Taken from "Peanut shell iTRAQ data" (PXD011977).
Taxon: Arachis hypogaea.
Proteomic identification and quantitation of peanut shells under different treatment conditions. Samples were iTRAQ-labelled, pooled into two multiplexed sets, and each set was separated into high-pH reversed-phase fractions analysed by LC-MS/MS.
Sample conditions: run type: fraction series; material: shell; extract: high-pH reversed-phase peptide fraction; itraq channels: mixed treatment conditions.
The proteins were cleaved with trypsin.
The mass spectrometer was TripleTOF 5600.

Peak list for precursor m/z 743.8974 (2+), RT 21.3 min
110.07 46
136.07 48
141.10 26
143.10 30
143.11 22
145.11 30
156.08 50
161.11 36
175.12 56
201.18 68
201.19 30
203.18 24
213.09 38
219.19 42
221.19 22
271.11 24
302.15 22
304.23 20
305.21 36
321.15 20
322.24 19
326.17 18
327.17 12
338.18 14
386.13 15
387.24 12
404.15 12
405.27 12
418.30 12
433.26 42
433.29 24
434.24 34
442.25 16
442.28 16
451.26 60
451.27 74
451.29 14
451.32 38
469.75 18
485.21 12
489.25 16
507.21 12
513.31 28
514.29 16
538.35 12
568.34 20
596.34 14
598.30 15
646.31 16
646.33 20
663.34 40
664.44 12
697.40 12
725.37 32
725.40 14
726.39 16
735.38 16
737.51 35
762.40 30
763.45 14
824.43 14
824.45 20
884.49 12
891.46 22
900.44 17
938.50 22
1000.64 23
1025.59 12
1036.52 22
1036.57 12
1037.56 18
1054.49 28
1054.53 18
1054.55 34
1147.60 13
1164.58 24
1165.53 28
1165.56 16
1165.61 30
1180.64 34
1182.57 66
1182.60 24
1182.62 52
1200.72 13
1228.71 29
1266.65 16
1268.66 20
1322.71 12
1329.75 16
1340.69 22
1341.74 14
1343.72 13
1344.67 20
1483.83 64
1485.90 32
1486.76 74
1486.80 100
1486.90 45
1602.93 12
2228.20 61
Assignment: [iTRAQ8plex]-QYEVPDIYR (99%)
Mods: an iTRAQ 8-plex tag on the N-terminus
Error: +2.2 ppm
Intensity explained: 19%
Bonds covered: 7 of 8
Peak annotations: y3 at 451.27, y1 at 175.12, imm(Y) at 136.07, y5 at 663.34, y3-17 at 434.24, b3 at 725.37, y6 at 762.40, y7 at 891.46, b6 at 1036.52, y2-17 at 321.15, b4 at 824.45, a2 at 568.34, y8 at 1054.53, precursor-17^2 at 735.38, y5-17 at 646.31, y2 at 338.18, b2 at 596.34, a1 at 405.27